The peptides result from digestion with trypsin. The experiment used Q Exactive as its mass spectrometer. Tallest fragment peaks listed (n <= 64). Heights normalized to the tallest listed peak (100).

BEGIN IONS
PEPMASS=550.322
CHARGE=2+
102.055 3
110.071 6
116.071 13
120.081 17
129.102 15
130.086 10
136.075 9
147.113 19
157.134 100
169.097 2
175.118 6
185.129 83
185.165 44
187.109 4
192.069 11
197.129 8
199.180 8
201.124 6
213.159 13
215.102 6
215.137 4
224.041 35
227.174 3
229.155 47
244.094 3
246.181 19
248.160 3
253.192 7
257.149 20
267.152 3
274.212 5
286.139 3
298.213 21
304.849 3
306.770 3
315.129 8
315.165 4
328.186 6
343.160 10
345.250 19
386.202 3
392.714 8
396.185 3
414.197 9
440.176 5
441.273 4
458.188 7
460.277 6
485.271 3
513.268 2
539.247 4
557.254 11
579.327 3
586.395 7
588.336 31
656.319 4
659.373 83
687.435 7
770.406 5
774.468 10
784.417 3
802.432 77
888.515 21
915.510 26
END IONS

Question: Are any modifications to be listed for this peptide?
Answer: Yes, this peptide carries methylation on E4.

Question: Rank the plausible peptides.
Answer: ALIE[+14.0157]AGADVVK - very likely, 90%

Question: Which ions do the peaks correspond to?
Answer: a2 (157.134), y7 (659.373), b2 (185.129), y8 (802.432), y2-NH3 (229.155), y6 (588.336), y9 (915.510), b3 (298.213), internal IE[+14.0157] (257.149), y3 (345.250), y2 (246.181), y1 (147.113), y1-H2O (129.102), internal E[+14.0157]AGA (343.160), y1-NH3 (130.086), y8-H2O 2+ (392.714), internal AGAD (315.129), internal LI-CO (199.180), internal IE[+14.0157]A (328.186), internal E[+14.0157]A (215.102), y4 (460.277), b4 (441.273), internal E[+14.0157]A-CO (187.109), internal LI (227.174), y8-H2O (784.417), internal ADV (286.139), internal GAD (244.094)

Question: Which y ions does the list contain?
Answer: y1, y2, y3, y4, y6, y7, y8 and y9.

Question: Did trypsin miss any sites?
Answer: None were missed.

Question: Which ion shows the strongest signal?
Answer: The peak at m/z 157.134 is assigned to a2, which represents the first 2 residues (AL), charge 1+, minus CO.